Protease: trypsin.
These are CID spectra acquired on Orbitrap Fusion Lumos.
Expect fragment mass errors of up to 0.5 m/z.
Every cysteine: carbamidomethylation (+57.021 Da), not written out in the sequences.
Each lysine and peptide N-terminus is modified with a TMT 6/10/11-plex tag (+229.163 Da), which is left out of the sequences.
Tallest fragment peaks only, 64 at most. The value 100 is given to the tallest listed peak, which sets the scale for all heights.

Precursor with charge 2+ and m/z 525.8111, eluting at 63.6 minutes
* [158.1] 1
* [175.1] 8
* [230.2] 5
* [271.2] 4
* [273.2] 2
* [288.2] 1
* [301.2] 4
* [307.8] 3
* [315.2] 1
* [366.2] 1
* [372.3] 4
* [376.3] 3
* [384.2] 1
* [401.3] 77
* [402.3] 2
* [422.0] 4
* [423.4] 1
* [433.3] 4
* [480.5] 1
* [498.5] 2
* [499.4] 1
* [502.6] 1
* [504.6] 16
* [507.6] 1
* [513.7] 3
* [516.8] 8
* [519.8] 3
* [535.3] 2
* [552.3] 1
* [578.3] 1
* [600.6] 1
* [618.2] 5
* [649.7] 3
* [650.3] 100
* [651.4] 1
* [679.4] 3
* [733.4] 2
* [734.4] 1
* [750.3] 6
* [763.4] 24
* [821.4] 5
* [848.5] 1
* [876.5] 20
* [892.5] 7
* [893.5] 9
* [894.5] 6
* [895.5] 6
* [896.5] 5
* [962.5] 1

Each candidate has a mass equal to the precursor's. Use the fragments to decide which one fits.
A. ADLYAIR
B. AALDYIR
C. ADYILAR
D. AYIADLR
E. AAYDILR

Option E.

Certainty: firm, 99%
Peak assignments: 175.1 (y1+) | 271.2 (y2-NH3+) | 288.2 (y2+) | 301.2 (b1+) | 372.3 (b2+) | 401.3 (y3+) | 402.3 (y3+ iso1) | 516.8 (parent-H2O++) | 535.3 (b3+) | 650.3 (b4+) | 651.4 (b4+ iso1) | 679.4 (y5+) | 750.3 (y6+) | 763.4 (b5+) | 876.5 (b6+)